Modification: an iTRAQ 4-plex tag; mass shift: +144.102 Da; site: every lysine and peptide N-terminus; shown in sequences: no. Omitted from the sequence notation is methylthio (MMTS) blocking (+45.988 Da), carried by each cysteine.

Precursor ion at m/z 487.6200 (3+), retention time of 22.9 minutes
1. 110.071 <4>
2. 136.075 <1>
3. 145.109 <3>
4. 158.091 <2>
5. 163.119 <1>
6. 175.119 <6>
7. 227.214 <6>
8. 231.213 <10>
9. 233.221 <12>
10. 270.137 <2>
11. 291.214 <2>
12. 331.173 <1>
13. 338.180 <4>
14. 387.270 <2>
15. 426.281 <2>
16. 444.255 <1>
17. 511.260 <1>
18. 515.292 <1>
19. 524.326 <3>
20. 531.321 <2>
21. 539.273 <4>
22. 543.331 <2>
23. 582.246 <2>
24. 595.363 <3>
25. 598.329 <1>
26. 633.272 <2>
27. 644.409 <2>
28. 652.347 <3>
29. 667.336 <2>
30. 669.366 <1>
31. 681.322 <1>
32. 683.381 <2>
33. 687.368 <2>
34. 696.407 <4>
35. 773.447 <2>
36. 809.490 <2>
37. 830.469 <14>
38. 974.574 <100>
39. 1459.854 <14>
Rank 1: EHGALLTAHLVR
Confidence in the match: 90%
Molecular formula: C62[13C]3H109N20[15N]O17 | Monoisotopic mass: 1459.8381 Da | Error: +0.0 ppm | Explained intensity: 16% | Bonds covered: 7 of 11 | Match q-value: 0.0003 | Measured neutral mass: 1459.838 Da
Fragment assignments: {"y1+": 175.119, "y3+": 387.270, "y4+": 524.326, "y5+": 595.363, "y6+": 696.407, "y7+": 809.490, "b4+": 539.273, "b4++": 270.137, "b5+": 652.347, "y1-NH3+": 158.091, "H immonium": 110.071, "tag ion": 145.109}
Apparently also in the isolation window: GELATALR/2 at m/z 487.79, with b2+ 331.173, b3+ 444.255, b4+ 515.292, y5+ 531.321, y6+ 644.409, y7+ 773.447

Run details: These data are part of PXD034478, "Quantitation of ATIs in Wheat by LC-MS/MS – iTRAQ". The study covers Triticum aestivum and Triticum turgidum subsp. durum. Conditions of this sample: material: wholemeal flour (grain); extract: total extractable protein (50% 1-propanol, Tris-HCl, DTT), tryptic peptides; itraq mix: control cultivar (114, 116) and ATI-silenced line (115, 117). Cleavage enzyme: trypsin. The mass spectrometer was Q Exactive HF.